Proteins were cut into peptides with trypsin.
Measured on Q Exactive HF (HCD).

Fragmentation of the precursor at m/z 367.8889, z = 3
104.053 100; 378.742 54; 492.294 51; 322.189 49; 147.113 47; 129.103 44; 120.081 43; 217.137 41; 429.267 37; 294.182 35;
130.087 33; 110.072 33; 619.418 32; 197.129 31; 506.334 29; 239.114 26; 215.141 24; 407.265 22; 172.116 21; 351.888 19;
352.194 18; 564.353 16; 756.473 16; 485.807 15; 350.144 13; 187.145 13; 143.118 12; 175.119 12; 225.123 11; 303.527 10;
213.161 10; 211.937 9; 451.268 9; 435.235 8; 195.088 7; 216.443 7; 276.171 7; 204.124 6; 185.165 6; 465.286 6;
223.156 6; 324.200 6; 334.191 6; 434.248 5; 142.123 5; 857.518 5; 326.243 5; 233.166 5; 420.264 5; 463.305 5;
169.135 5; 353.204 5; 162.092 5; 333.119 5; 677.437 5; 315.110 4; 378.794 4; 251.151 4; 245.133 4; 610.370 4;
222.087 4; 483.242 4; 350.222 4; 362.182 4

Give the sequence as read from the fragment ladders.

The precursor appears at m/z 367.8889 with charge 3+; its neutral mass is 1100.645 Da.

From the C-terminus, the y series, with water plus one proton (19.018) as its origin:
y1 147.113: +128.095 = K
y2 294.182: +147.069 = F
y3 407.265: +113.083 = L/I
y4 506.334: +99.069 = V
y5 619.418: +113.084 = L/I
y6 756.473: +137.055 = H
y7 857.518: +101.045 = T
From the final y ion to the full peptide (MH+): 244.13 = a gap that fits F + P, or L/I + M (order open)

b ladder, starting at 1.007 for a proton, read from the N-terminus:
b2 245.133: +244.126 = a gap that fits F + P, or L/I + M (order open)
b4 483.242: +238.109 = a gap that fits H + T (order open)

So far the sequence reads [gap 244.126]THLVLFK, with masses in place of the unread parts. Leu and Ile weigh the same, so both are written L.

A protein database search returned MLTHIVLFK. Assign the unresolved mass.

Gap 244.126 -> ML (244.125)
The peptide's calculated mass is 1100.642 Da.

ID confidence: 99%
Marked peaks:
104.053: M immonium
110.072: H immonium
120.081: F immonium
129.103: y1-H2O+
130.087: y1-NH3+
147.113: y1+
185.165: internal-IV-CO
187.145: internal-LT-CO
197.129: internal-LT-H2O
213.161: internal-IV
215.141: internal-LT
217.137: a2+
223.156: internal-HI-CO
239.114: internal-TH
245.133: b2+
251.151: internal-HI
276.171: y2-H2O+
294.182: y2+
326.243: internal-IVL
350.222: internal-HIV
378.742: y6++
407.265: y3+
420.264: y7-H2O++
429.267: y7++
451.268: internal-THIV
463.305: internal-HIVL
465.286: internal-LTHI
483.242: b4+
485.807: y8++
506.334: y4+
619.418: y5+
756.473: y6+
857.518: y7+